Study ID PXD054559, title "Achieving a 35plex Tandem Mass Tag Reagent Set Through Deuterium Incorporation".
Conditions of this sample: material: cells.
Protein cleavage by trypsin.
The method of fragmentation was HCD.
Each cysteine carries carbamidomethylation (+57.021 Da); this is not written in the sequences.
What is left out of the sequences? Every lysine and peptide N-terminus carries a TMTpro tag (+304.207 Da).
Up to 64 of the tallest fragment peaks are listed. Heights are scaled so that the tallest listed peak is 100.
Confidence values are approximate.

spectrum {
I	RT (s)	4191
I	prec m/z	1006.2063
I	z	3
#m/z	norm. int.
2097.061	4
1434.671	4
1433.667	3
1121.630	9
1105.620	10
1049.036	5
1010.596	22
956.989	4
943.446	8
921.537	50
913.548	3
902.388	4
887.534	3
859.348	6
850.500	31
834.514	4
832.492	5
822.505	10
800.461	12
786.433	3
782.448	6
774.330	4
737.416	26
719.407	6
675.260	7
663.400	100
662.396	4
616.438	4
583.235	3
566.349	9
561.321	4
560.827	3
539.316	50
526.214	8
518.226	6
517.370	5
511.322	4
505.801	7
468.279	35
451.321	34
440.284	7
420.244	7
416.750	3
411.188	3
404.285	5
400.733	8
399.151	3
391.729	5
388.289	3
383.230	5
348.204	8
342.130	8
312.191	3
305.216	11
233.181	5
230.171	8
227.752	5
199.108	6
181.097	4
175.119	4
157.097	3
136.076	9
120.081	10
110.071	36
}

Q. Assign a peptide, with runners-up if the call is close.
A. YAPTIAPSPEDGFEVQPLHPDK
Probability: 99%
Could also be: nothing close

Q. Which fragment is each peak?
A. 110.071 -> imm. H; 120.081 -> imm. F; 136.076 -> imm. Y; 181.097 -> int. PT-H2O; 199.108 -> int. PT; 305.216 -> cleaved tag; 312.191 -> int. PTI; 342.130 -> int. PED; 348.204 -> int. PLH; 383.230 -> int. APTI; 391.729 -> y(4)-H2O++; 399.151 -> int. PEDG; 400.733 -> y(4)++; 411.188 -> int. PSPE; 440.284 -> a(1); 451.321 -> y(1); 468.279 -> b(1); 505.801 -> y(6)++; 511.322 -> a(2); 526.214 -> int. PSPED; 539.316 -> b(2); 560.827 -> y(7)-H2O++; 561.321 -> y(7)-NH3++; 566.349 -> y(2); 583.235 -> int. PSPEDG; 663.400 -> y(3); 675.260 -> int. PEDGFE; 719.407 -> b(4)-H2O; 737.416 -> b(4); 782.448 -> y(4)-H2O; 800.461 -> y(4); 822.505 -> a(5); 832.492 -> b(5)-H2O; 850.500 -> b(5); 913.548 -> y(5); 921.537 -> b(6); 1010.596 -> y(6); 1105.620 -> b(8); 1121.630 -> y(7)-NH3